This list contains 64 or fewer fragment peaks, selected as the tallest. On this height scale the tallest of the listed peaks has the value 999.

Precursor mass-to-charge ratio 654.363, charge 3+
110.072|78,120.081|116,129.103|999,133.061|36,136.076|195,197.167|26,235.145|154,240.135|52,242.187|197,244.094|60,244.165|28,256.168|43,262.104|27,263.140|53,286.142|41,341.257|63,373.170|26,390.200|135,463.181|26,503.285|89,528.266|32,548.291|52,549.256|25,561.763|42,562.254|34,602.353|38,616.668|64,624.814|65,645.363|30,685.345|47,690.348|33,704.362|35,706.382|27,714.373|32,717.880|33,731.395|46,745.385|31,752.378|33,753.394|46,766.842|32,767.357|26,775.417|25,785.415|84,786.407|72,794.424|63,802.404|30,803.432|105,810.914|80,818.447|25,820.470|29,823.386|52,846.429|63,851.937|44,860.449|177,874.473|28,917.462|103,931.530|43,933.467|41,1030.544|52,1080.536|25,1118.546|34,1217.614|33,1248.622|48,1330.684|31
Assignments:
  133.061 y1+
  262.104 y2+
  390.200 y3+
  503.285 y4+
  602.353 y5+
  731.395 y6+
  846.429 y7+
  917.462 y8+
  1030.544 y9+
  717.880 y12++
  753.394 y13++
  810.914 y14++
  860.449 y15++
  616.668 y16+++
  242.187 b2+
  341.257 b3+
  803.432 b7+
  931.530 b8+
  244.094 y2-H2O+
  373.170 y3-NH3+
  714.373 y6-NH3+
  802.404 y14-NH3++
  851.937 y15-NH3++
  786.407 b7-NH3+
  286.142 int VDA
  463.181 int DAFE
  120.081 imm F
Possible sequences:
1. LKVDAFEKIADEVLKEN (confident)
Monoisotopic mass: 1960.0517 Da
Source protein: Methanogenesis marker protein 6 (MMP0337, Q6M0D4)
Organism: Methanococcus maripaludis
Likely interfering peptide: YVIIGAREDDHDLSAHDIPAFFTHMLER (5+), giving b2+ 263.140, y4+ 548.291, y5+ 685.345, y7+ 933.467, y8+ 1080.536, y10+ 1248.622

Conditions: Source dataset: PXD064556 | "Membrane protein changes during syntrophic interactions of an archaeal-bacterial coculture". The study covers Nitratidesulfovibrio vulgaris str. Hildenborough and Methanococcus maripaludis S2. Proteins were proteolysed with trypsin. MS instrument: Orbitrap Exploris 480 | fragmentation: HCD.